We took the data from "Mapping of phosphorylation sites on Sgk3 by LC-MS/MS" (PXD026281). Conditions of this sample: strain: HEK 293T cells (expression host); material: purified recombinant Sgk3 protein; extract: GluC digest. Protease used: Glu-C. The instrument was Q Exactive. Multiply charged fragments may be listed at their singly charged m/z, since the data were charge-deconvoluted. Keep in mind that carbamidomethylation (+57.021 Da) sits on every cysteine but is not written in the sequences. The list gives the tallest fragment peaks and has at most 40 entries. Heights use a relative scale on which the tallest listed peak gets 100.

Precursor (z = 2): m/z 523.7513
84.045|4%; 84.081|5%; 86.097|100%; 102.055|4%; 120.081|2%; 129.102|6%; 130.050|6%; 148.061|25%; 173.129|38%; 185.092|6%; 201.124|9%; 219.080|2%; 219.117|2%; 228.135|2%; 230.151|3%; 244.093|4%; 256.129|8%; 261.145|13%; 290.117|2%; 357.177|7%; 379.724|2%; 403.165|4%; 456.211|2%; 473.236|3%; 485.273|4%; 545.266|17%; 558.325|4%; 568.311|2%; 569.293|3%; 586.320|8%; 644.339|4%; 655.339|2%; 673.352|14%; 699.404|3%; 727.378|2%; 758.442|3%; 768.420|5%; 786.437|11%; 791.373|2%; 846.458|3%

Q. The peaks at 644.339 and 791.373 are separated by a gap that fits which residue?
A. That is a gap of 147.034, so it matches methionine (M) with oxidation (residue mass 147.035).

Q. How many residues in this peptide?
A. Length: 10 residues.

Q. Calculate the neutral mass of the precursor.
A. Neutral mass = 2 × (m/z − 1.00728) = 1045.488 Da.

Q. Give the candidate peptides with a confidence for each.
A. (ac)-AAAM(ox)VPGRSE 99%

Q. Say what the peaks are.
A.
148.061	y1
545.266	y5
644.339	y6
791.373	y7
185.092	b2
256.129	b3
403.165	b4
130.050	y1-H2O
727.378	y7-CH4SO
228.135	a3
290.117	AAM(ox) internal
84.045	immonium E-H2O
102.055	immonium E

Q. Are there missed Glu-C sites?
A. Missed sites: 0.